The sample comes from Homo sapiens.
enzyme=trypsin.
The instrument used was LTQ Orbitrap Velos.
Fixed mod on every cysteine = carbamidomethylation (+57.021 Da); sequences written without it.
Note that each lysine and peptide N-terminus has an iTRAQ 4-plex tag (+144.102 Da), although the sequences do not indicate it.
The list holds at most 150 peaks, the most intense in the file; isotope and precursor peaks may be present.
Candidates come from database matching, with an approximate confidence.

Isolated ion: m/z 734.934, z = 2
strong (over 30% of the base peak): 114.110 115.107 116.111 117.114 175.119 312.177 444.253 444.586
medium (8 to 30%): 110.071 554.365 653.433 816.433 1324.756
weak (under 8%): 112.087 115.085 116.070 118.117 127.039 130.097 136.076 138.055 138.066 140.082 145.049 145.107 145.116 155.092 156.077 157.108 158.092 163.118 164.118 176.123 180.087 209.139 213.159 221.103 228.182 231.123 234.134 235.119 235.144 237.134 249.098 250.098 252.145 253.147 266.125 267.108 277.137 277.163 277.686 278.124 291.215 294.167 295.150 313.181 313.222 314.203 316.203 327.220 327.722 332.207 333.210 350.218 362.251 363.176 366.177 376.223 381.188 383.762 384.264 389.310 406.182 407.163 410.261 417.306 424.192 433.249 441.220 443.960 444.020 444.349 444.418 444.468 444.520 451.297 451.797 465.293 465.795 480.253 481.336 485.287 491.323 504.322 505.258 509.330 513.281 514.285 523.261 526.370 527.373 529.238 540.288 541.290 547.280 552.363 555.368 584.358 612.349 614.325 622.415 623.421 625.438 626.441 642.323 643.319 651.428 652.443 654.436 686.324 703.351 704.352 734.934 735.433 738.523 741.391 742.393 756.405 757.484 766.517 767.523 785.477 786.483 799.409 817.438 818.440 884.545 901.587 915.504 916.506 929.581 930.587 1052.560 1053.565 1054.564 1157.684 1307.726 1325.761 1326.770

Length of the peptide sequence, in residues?
9 residues in total.

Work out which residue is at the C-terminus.
Arginine (R).

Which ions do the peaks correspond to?
y1 +R = 175.119, y2 +H = 312.177, y3 +E = 441.220, y4 +V = 540.288, y5 +Y = 703.351, y6 +L = 816.433, y7 +V = 915.504, y8 +H = 1052.560, b1 +K = 417.306, b2 +H = 554.365, b3 +V = 653.433, b4 +L = 766.517, b4++ = 383.762, b5 +Y = 929.581, b5++ = 465.293, b7 +VE = 1157.684, y1-H2O = 157.108, y1-NH3 = 158.092, y2-H2O = 294.167, y2-NH3 = 295.150, y3-NH3 = 424.192, y4-NH3 = 523.261, y5-NH3 = 686.324, y6-NH3 = 799.409, a1 = 389.310, a2 = 526.370, a3 = 625.438, a4 = 738.523, a5 = 901.587, prec++ = 734.934, int(HVL) = 350.218, int(VEH) = 366.177, int(VLY) = 376.223, int(HVLY) = 513.281, int(YVEH) = 529.238, imm. H = 110.071, imm. R-NH3 = 112.087, imm. Y = 136.076, reporter ion = 114.110, reporter ion = 115.107, reporter ion = 116.111, reporter ion = 117.114, reporter ion 13C = 118.117, y1 13C = 176.123, y2 13C = 313.181, b4++ 13C = 384.264, b5++ 13C = 465.795, int(HVLY) 13C = 514.285, a2 13C = 527.373, y4 13C = 541.290, b2 13C = 555.368, a3 13C = 626.441, b3 13C = 654.436, y5 13C = 704.352, prec++ 13C = 735.433, b4 13C = 767.523, y6 13C = 817.438, y6 13C2 = 818.440, y7 13C = 916.506, b5 13C = 930.587, y8 13C = 1053.565, y8 13C2 = 1054.564

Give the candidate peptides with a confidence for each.
KHVLYVEHR, 0.99